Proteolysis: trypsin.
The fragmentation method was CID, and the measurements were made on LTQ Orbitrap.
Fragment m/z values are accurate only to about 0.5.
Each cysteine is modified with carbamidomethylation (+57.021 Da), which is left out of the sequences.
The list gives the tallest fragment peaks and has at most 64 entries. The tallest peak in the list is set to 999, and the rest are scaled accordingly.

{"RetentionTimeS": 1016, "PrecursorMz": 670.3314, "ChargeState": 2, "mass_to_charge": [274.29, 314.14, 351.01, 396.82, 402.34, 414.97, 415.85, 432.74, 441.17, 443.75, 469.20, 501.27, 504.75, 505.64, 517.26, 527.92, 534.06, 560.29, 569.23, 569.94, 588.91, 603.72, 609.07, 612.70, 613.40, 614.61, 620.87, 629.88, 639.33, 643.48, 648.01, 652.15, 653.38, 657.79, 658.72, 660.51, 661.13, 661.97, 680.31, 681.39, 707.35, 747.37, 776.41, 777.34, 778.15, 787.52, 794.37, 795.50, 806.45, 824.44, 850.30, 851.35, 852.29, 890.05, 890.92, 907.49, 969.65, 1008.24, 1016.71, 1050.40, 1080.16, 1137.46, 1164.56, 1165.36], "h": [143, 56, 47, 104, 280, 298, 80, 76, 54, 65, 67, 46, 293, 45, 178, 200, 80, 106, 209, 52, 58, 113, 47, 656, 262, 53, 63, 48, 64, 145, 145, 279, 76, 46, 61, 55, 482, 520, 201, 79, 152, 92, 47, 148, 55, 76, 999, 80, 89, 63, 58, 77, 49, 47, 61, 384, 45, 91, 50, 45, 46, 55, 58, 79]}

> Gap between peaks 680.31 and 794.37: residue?
The gap amounts to 114.06; the matching residue is asparagine (N) at residue mass 114.04.

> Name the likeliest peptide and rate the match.
DSETINYDKVR
Assignment confidence: 0.99

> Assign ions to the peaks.
y2 = 274.29, b3-H2O = 314.14, y3 = 402.34, b4-H2O = 414.97, b4-H2O 13C = 415.85, y8++ = 504.75, y4 = 517.26, y9-H2O++ = 560.29, y9++ = 569.23, y10++ = 612.70, precursor-H2O++ = 661.13, y5 = 680.31, y5 13C = 681.39, y6-H2O = 776.41, y6-NH3 = 777.34, y6-NH3 13C = 778.15, y6 = 794.37, y6 13C = 795.50, y7 = 907.49, b10 = 1165.36

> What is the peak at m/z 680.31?
m/z 680.31 is y5: the last 5 residues (YDKVR), charge 1+.

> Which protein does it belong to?
Serine hydroxymethyltransferase (glyA, A0A2T5IN50), residues 140 to 150.